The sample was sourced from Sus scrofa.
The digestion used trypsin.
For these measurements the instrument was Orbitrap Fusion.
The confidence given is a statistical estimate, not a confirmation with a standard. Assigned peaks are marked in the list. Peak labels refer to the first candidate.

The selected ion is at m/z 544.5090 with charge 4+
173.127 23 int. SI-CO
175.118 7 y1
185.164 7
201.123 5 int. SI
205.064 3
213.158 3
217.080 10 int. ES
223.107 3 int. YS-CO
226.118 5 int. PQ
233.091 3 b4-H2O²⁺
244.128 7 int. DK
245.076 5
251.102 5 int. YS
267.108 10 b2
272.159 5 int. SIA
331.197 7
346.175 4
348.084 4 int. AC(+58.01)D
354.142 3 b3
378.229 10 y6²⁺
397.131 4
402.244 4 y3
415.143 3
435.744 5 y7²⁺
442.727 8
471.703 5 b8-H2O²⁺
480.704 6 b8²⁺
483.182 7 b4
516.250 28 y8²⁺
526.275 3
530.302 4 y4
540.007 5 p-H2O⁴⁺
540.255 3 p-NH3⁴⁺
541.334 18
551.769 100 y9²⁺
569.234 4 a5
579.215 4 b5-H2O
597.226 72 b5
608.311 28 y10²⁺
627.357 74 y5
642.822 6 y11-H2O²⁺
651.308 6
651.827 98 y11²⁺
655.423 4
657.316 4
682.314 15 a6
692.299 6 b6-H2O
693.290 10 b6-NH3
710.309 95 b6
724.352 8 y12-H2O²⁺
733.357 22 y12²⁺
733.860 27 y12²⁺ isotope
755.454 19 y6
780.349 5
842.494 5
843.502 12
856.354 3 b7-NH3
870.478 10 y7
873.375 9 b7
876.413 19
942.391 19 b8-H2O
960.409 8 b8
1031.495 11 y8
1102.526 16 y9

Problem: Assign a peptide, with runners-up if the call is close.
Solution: {"HESENLYSIAC(+58.01)DKPQQVR": "99%"}